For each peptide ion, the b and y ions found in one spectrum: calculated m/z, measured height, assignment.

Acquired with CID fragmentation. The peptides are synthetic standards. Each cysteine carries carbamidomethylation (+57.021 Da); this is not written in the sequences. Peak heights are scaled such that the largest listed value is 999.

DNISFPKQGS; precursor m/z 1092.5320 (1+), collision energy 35
419.225	40	y4
516.278	999	y5
577.262	20	b5
663.346	160	y6
750.378	180	y7
802.409	20	b7
863.462	60	y8
930.468	490	b8
977.505	420	y9
987.489	150	b9

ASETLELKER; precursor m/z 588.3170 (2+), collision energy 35
175.119	70	y1
288.119	20	b3
304.162	220	y2
337.695	20	y5++
389.167	90	b4
394.237	50	y6++
432.257	360	y3
444.761	529	y7++
502.251	50	b5
509.282	450	y8++
545.341	679	y4
552.798	549	y9++
631.293	70	b6
674.383	999	y5
744.377	60	b7
787.467	569	y6
872.472	20	b8
888.515	450	y7
1001.515	130	b9
1017.557	130	y8

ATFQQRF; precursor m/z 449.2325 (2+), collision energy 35
166.086	100	y1
173.092	100	b2
320.160	10	b3
322.187	100	y2
363.190	999	y5++
366.693	290	b6++
413.714	120	y6++
576.278	30	b5
578.305	290	y4
725.373	370	y5
732.379	130	b6

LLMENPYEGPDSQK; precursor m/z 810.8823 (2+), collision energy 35
275.171	40	y2
358.216	30	b3
362.203	40	y3
462.209	30	y8++
487.258	80	b4
510.735	20	y9++
567.757	70	y10++
574.283	140	y5
601.301	190	b5
631.305	629	y6
632.278	150	y11++
697.798	320	y12++
698.354	200	b6
754.340	80	y13++
760.347	210	y7
861.417	70	b7
923.411	60	y8
990.460	230	b8
1020.463	999	y9
1047.482	380	b9
1134.506	450	y10
1259.561	40	b11
1263.549	140	y11
1346.593	60	b12
1394.589	100	y12
1474.652	60	b13

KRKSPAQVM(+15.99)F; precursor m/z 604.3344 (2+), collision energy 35
285.203	59	b2
313.122	214	y2
398.743	71	b7++
412.190	107	y3
413.298	166	b3
448.277	654	b8++
500.330	119	b4
521.795	999	b9++
540.249	178	y4
668.420	155	b6
708.339	226	y6
795.371	71	y7
796.479	464	b7
895.547	476	b8
923.466	71	y8
1079.567	12	y9

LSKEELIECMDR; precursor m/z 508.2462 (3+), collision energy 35
175.119	60	y1
201.123	40	b2
229.634	10	b4++
290.146	180	y2
291.112	150	y4++
294.155	10	b5++
329.218	20	b3
350.697	70	b6++
355.633	210	y5++
407.239	390	b7++
412.175	180	y6++
421.186	290	y3
458.261	70	b4
468.717	50	y7++
471.761	310	b8++
533.239	20	y8++
551.776	90	b9++
581.217	689	y4
587.304	90	b5
617.296	30	b10++
661.808	210	y10++
674.810	60	b11++
700.388	589	b6
705.324	270	y11++
710.260	999	y5
813.472	330	b7
823.344	60	y6
942.514	50	b8

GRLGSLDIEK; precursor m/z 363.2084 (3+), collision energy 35
147.113	40	y1
195.123	70	y3++
214.130	40	b2
236.137	70	b5++
252.637	260	y4++
276.155	150	y2
292.679	659	b6++
309.179	210	y5++
327.214	40	b3
350.193	380	b7++
352.695	80	y6++
381.206	10	y7++
384.235	80	b4
389.239	400	y3
406.735	110	b8++
437.748	40	y8++
471.267	240	b5
504.266	999	y4
515.798	90	y9++
584.352	120	b6
617.350	50	y5
699.378	20	b7

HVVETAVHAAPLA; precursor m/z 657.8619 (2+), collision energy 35
203.139	20	y2
237.135	140	b2
290.166	10	y6++
300.192	380	y3
319.169	10	b6++
336.203	30	b3
339.700	20	y7++
371.229	50	y4
437.233	70	b8++
442.266	50	y5
465.246	40	b4
472.751	140	b9++
490.264	40	y10++
508.270	270	b10++
539.798	130	y11++
556.796	120	b11++
566.293	50	b5
579.325	120	y6
589.332	130	y12++
613.338	400	b12++
637.330	80	b6
678.393	30	y7
736.399	120	b7
749.430	20	y8
850.478	70	y9
873.458	80	b8
944.495	130	b9
979.521	130	y10
1015.532	999	b10
1078.589	470	y11
1177.658	30	y12

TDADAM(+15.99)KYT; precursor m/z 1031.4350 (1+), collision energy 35
403.146	20	b4
411.224	90	y3
474.183	40	b5
558.259	50	y4
621.218	170	b6
629.296	130	y5
744.323	50	y6
749.313	270	b7
815.360	420	y7
912.377	999	b8
930.387	20	y8